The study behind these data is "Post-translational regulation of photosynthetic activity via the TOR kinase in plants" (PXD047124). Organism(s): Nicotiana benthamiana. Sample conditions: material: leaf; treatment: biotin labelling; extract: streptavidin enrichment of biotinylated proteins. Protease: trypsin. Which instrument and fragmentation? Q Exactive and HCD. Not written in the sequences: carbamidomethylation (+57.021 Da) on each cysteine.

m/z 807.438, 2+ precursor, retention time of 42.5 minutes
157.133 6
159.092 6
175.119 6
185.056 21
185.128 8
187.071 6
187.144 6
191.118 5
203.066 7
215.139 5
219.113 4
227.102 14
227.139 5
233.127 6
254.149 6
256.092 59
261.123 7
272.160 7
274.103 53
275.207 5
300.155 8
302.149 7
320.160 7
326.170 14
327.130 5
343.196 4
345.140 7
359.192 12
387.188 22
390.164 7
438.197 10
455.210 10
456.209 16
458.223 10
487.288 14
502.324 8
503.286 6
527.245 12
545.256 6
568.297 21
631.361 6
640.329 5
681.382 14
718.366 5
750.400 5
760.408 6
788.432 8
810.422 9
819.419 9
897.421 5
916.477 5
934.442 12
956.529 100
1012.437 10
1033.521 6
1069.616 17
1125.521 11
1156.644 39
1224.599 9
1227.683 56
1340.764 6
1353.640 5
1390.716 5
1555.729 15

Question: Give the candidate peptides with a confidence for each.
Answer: DSAIASLPVEELIEK
Match confidence: almost certain
Runners-up: none

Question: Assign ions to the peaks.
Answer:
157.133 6 int. AI-CO
159.092 6 unknown
175.119 6 unknown
185.056 21 b(2)-H2O
185.128 8 int. AI
187.071 6 unknown
187.144 6 unknown
191.118 5 unknown
203.066 7 b(2)
215.139 5 unknown
219.113 4 unknown
227.102 14 unknown
227.139 5 unknown
233.127 6 unknown
254.149 6 int. SAI-H2O
256.092 59 b(3)-H2O
261.123 7 unknown
272.160 7 int. SAI
274.103 53 b(3)
275.207 5 unknown
300.155 8 unknown
302.149 7 unknown
320.160 7 unknown
326.170 14 int. PVE
327.130 5 unknown
343.196 4 int. SAIA
345.140 7 unknown
359.192 12 a(4)
387.188 22 b(4)
390.164 7 unknown
438.197 10 unknown
455.210 10 int. PVEE
456.209 16 unknown
458.223 10 b(5)
487.288 14 unknown
502.324 8 y(4)
503.286 6 unknown
527.245 12 b(6)-H2O
545.256 6 b(6)
568.297 21 int. PVEEL
631.361 6 y(5)
640.329 5 b(7)-H2O
681.382 14 int. PVEELI
718.366 5 unknown
750.400 5 unknown
760.408 6 y(6)
788.432 8 unknown
810.422 9 unknown
819.419 9 unknown
897.421 5 unknown
916.477 5 unknown
934.442 12 unknown
956.529 100 y(8)
1012.437 10 unknown
1033.521 6 unknown
1069.616 17 y(9)
1125.521 11 unknown
1156.644 39 y(10)
1224.599 9 unknown
1227.683 56 y(11)
1340.764 6 y(12)
1353.640 5 unknown
1390.716 5 unknown
1555.729 15 unknown
Likely interfering peptide: AFTIAAYKPYFDVDTSDVLER (3+), giving 175.119: y(1), 219.113: b(2), 320.160: b(3), 819.419: y(7), 934.442: y(8), 1033.521: y(9), 1555.729: y(13)